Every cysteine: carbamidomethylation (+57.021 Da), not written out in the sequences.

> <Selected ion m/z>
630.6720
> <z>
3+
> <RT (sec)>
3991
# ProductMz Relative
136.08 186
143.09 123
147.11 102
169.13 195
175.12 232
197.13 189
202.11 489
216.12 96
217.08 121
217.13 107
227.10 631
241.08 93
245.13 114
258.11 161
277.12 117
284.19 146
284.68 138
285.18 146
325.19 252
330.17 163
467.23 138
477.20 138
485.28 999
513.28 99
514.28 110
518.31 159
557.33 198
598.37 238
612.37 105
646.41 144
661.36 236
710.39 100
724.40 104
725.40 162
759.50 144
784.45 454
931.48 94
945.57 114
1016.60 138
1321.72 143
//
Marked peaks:
| m/z | ion |
|---|---|
| 1321.72 | b11 |
| 661.36 | b11 2+ |
| 227.10 | y2-H2O |
| 284.19 | b5-H2O 2+ |
Top hit: KITNKDVVFEFPVQEP
Estimated probability: 60%
Could also be: something unlisted, probability 40%
Probably mixed in: TDLM[Oxidation]WIPVNR, charge 2, m/z 630.82; its peaks: y1 175.12, b2 217.08, b3 330.17, b4 477.20, y4 485.28, y5 598.37, y6 784.45, y7 931.48

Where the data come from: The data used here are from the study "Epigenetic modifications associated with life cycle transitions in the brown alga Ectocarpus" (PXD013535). Organism: Ectocarpus siliculosus. Sample conditions: strain: Ec32; material: histones from isolated nuclei; extract: acid-extracted histones, SDS-PAGE gel band, protease digest. Proteolytic enzyme: trypsin. The fragmentation method was HCD, and the measurements were made on Q Exactive HF-X.